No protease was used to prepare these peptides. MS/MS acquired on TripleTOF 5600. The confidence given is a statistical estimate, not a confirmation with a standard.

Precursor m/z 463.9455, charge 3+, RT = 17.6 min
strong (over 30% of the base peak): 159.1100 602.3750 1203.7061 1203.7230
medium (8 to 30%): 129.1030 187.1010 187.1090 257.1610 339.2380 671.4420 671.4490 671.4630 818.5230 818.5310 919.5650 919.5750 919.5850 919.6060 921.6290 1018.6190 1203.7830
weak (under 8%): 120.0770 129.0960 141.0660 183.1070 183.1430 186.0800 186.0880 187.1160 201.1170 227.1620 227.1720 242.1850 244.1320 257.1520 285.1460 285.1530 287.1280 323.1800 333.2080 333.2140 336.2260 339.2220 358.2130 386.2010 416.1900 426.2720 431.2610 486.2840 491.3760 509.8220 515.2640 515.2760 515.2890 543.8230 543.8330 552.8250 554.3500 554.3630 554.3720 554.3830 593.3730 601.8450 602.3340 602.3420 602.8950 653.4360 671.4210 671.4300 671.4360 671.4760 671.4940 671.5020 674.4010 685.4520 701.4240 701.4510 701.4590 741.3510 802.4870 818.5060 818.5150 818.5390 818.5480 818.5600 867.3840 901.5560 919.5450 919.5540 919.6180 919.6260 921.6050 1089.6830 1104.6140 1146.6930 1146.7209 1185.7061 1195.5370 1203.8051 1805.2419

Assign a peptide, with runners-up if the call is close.
SVGGAVTFPLKSKV
Confidence: 99%
Other contenders: none in contention

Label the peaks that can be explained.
{"a2": 159.1100, "internal-GGA": 186.0880, "b2": 187.1090, "b3": 244.1320, "internal-VGGA": 285.1530, "y3": 333.2140, "y6 2+": 336.2260, "internal-PLK": 339.2380, "internal-FPL": 358.2130, "internal-PLKS": 426.2720, "y9 2+": 509.8220, "internal-PLKSK": 554.3630, "y12-H2O 2+": 593.3730, "y12 2+": 602.3420, "y6-H2O": 653.4360, "y6": 671.4420, "y7": 818.5150, "y8-H2O": 901.5560, "y8": 919.5650, "y9": 1018.6190, "y10": 1089.6830, "y11": 1146.6930, "y12-H2O": 1185.7061, "y12": 1203.7061}